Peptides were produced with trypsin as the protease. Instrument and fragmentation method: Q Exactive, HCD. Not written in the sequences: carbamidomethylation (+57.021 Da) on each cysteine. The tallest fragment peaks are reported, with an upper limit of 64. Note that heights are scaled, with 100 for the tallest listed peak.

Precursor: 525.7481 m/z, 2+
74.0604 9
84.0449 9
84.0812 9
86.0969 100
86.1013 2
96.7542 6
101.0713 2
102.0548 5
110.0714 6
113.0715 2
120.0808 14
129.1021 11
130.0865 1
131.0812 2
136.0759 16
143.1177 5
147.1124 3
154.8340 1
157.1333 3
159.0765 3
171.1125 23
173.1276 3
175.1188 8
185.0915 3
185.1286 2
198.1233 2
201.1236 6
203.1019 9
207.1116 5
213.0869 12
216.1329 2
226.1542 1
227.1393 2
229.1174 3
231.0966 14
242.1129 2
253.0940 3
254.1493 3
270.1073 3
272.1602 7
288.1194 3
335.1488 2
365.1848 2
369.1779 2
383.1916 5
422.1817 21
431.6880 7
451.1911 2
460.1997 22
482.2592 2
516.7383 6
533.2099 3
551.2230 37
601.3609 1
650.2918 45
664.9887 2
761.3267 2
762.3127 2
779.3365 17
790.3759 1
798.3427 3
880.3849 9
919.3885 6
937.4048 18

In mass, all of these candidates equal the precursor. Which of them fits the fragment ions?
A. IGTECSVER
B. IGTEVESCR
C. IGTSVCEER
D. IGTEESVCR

Answer: B (IGTEVESCR). b and y ions matched: 7 for A, 10 for B, 6 for C and 8 for D.

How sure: 0.99
Peak labels:
y1 +R: 175.1188
y2 +C: 335.1488
y3 +S: 422.1817
y4 +E: 551.2230
y5 +V: 650.2918
y6 +E: 779.3365
y7 +T: 880.3849
y8 +G: 937.4048
b2 +IG: 171.1125
b3 +T: 272.1602
y4-H2O: 533.2099
y6-H2O: 761.3267
y6-NH3: 762.3127
y7-H2O 2+: 431.6880
y8-H2O: 919.3885
y8-H2O 2+: 460.1997
b3-H2O: 254.1493
b4-H2O: 383.1916
b5-H2O: 482.2592
a2: 143.1177
prec-H2O 2+: 516.7383
internal GT-CO: 131.0812
internal GT: 159.0765
internal EV-CO: 201.1236
internal TE-CO: 203.1019
internal TE-H2O: 213.0869
internal EV: 229.1174
internal TE: 231.0966
internal GTE-H2O: 270.1073
internal GTE: 288.1194
immonium T: 74.0604
immonium E-H2O: 84.0449
immonium L/I: 86.0969
immonium E: 102.0548